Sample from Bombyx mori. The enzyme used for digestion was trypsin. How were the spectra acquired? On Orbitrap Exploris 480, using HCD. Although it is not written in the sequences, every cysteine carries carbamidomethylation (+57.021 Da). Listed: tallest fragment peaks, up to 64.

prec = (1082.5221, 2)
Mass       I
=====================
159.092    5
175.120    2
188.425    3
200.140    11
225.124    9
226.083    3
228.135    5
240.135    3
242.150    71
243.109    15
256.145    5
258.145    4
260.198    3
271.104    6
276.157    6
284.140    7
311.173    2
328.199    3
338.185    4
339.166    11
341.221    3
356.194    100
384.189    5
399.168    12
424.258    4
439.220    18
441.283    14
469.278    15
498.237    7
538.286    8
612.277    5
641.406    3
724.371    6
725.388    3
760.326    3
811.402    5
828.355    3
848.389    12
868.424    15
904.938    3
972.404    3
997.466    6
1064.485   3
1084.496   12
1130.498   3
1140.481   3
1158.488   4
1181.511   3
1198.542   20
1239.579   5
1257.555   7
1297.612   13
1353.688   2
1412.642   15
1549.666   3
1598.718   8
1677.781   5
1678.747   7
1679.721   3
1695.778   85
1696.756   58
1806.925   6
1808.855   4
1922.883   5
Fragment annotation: 159.092 imm. W | 200.140 int(NL-CO) | 225.124 b2-NH3 | 228.135 int(NL) | 242.150 b2 | 243.109 int(QN) | 256.145 int(PW-CO) | 258.145 y2-H2O | 276.157 y2 | 284.140 int(PW) | 328.199 a3 | 338.185 b3-H2O | 339.166 b3-NH3 | 356.194 b3 | 399.168 int(PWD) | 439.220 y3 | 441.283 a4 | 469.278 b4 | 498.237 int(PWDV) | 538.286 y4 | 612.277 int(PWDVN) | 724.371 y5 | 811.402 y6 | 848.389 y14(2+) | 868.424 y7 | 904.938 y15(2+) | 997.466 y8 | 1084.496 y9 | 1181.511 y10-NH3 | 1198.542 y10 | 1297.612 y11 | 1412.642 y12 | 1598.718 y13 | 1678.747 y14-NH3 | 1695.778 y14 | 1808.855 y15 | 1922.883 y16
Best hit: IQNLPWDVNSEGSWVYEK
Posterior probability: 0.99
Molecular formula: C99H142N24O31 | Calculated monoisotopic mass: 2163.0273 Da | Precursor error: +1.1 ppm | Bonds covered: 15 of 17 | From protein: Heat shock protein 25.4 (100141506, B0ZT34) | Location: 121-138 | Species: Bombyx mori